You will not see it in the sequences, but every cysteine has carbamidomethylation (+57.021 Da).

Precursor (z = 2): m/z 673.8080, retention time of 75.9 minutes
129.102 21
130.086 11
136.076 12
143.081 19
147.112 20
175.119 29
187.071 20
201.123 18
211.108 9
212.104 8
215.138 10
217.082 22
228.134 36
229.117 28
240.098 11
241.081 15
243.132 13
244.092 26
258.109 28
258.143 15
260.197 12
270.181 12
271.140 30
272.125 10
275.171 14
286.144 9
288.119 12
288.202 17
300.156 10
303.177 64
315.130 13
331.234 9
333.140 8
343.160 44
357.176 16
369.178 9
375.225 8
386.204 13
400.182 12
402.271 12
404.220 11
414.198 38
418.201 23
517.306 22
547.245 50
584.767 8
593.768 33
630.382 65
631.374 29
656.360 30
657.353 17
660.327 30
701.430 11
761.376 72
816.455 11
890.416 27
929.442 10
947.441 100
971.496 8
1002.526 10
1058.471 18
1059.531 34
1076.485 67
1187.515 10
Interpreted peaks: y1 +R at 175.119 | y3 +GA at 303.177 | y4 +D at 418.201 | y5 +E at 547.245 | y6 +I at 660.327 | y7 +T at 761.376 | y8 +E at 890.416 | y9 +G at 947.441 | y10 +E at 1076.485 | b1 +[+43.0058]-V at 143.081 | b2 +Q at 271.140 | b3 +E at 400.182 | y10-H2O at 1058.471 | y11-NH3 at 1187.515 | y11-H2O 2+ at 593.768 | int. EG at 187.071 | int. TI at 215.138 | int. QE-H2O at 240.098 | int. IE at 243.132 | int. DGA at 244.092 | int. QE at 258.109 | int. GET at 288.119 | int. QEG at 315.130
Proposed peptides:
#1 [+43.0058]-VQEGETIEDGAR (prob. 99%)
Modifications: carbamylation on the N-terminus
Calculated monoisotopic mass: 1345.6110 Da
Mass error: -7.1 ppm
Share of listed intensity explained: 50%
Protein match: Oxidized purine nucleoside triphosphate hydrolase (NUDT1, P36639)
Residues: 39-50
Protein's organism: Homo sapiens

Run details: Sample species: Homo sapiens. Sample details: run type: fraction series; strain: HEK293; material: cells; dose: 250 µg peptide; fraction: 01. Proteins were digested with trypsin. Ion dissociation was performed by HCD.